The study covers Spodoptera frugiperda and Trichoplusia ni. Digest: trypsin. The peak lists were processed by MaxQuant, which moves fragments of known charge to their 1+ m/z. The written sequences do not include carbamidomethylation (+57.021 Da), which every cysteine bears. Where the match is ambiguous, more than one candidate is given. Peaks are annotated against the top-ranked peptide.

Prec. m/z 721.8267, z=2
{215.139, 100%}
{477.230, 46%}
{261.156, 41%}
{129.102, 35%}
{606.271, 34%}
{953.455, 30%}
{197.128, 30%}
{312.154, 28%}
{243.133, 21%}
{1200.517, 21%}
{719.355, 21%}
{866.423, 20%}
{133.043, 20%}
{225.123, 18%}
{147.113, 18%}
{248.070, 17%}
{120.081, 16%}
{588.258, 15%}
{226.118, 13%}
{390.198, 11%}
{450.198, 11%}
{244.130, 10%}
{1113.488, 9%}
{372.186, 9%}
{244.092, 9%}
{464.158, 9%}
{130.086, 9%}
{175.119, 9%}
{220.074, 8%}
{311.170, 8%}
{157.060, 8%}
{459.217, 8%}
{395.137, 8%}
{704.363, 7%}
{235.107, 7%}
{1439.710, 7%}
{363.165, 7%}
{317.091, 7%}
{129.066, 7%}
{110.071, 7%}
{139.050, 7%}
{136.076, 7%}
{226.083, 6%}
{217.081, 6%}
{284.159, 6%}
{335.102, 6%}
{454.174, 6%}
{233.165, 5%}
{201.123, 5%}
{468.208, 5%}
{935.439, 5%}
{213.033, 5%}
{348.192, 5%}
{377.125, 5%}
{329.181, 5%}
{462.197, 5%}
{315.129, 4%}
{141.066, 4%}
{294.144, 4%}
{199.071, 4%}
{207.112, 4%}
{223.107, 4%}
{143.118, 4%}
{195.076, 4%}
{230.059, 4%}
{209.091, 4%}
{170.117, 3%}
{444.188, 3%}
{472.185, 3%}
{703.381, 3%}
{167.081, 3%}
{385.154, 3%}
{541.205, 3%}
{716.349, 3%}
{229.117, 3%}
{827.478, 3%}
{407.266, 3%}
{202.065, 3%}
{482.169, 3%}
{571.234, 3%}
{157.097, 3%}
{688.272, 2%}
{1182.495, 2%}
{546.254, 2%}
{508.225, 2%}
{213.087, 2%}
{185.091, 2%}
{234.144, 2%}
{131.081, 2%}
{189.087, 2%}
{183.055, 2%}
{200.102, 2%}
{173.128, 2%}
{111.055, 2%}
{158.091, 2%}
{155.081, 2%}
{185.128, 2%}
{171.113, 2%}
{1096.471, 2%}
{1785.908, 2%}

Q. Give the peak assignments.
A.
* 215.139 = a2
* 477.230 = y4
* 261.156 = y2
* 129.102 = y1-H2O
* 606.271 = y5
* 953.455 = y8
* 312.154 = b3-H2O
* 243.133 = b2
* 1200.517 = y10
* 719.355 = y6
* 866.423 = y7
* 133.043 = imm. C(cam)
* 225.123 = b2-H2O
* 147.113 = y1
* 248.070 = SC internal
* 120.081 = imm. F
* 588.258 = y5-H2O
* 390.198 = y3
* 244.130 = y2-NH3
* 1113.488 = y9
* 372.186 = y3-H2O
* 244.092 = EN internal
* 130.086 = y1-NH3
* 220.074 = SC-CO internal
* 459.217 = y4-H2O
* 395.137 = CSF internal
* 235.107 = SF internal
* 317.091 = SCS-H2O internal
* 226.083 = EN-H2O internal
* 217.081 = ES internal
* 335.102 = SCS internal
* 201.123 = LS internal
* 935.439 = y8-H2O
* 348.192 = SFI internal
* 377.125 = CSF-H2O internal
* 199.071 = ES-H2O internal
* 207.112 = SF-CO internal
* 230.059 = SC-H2O internal
* 472.185 = b4-H2O
* 482.169 = SCSF internal
* 1182.495 = b10
* 508.225 = CSFI internal
* 189.087 = ES-CO internal
* 173.128 = LS-CO internal

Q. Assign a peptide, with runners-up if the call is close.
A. ELSCSFIESENK (0.99)